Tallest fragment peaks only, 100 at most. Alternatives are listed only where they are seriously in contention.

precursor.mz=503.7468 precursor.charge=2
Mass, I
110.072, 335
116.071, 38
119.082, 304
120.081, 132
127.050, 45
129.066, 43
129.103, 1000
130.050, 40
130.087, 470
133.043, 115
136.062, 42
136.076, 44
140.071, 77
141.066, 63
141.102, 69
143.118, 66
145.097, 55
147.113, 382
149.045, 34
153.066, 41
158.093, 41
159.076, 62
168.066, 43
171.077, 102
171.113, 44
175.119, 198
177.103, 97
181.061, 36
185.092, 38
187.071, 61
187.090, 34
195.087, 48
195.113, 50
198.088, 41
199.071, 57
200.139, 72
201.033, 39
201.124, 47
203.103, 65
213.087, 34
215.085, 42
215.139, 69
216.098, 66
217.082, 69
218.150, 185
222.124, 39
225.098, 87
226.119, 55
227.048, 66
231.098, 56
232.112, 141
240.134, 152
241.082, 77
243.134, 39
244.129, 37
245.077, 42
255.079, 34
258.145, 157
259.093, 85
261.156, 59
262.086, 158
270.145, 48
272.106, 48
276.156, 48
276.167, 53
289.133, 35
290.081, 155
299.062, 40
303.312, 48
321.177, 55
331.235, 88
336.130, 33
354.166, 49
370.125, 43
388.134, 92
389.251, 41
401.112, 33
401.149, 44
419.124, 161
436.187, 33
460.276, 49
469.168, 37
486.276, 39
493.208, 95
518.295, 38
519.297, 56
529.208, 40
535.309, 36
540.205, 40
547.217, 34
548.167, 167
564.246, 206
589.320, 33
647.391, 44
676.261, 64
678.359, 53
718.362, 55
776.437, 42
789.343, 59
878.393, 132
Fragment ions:
y1: 147.113
y2: 218.150
y3: 331.235
y4: 460.276
y5: 589.320
y6: 718.362
y7: 878.393
b2: 289.133
b4: 547.217
b5: 676.261
b6: 789.343
y1-H2O: 129.103
y1-NH3: 130.087
y2-H2O: 200.139
y2-NH3: 201.124
b2-NH3: 272.106
b3-NH3: 401.149
b4-H2O: 529.208
EEE-H2O internal: 370.125
EEE internal: 388.134
C[+57.0215]EE-H2O internal: 401.112
C[+57.0215]EE internal: 419.124
C[+57.0215]EEE internal: 548.167
immonium C(cam): 133.043
Putative peptide: KC[+57.0215]EEELAK (almost certain, 99%)
Modified residues: carbamidomethylation on C2
Calculated mass: 1005.4801 Da
Mass error: -1.0 ppm
Backbone bonds with an ion: 7 of 7
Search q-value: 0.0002
Protein: Kinesin-1 heavy chain (Kif5b, Q61768)
Location: 420-427
Organism: Mus musculus
Observed mass: 1005.479 Da
Order not shown by the fragments: none

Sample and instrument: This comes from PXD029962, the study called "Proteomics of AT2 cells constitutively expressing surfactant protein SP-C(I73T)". Taxon: Mus musculus. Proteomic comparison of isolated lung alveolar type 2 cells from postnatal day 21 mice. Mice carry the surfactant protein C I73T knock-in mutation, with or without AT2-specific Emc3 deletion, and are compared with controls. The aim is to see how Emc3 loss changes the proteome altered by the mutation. Sample conditions: strain: C57BL/6J; material: isolated lung alveolar type 2 cells; genotype: wild type (WT/CreERT). Peptides were produced with trypsin as the protease. MS/MS on Q Exactive HF, fragmentation by HCD.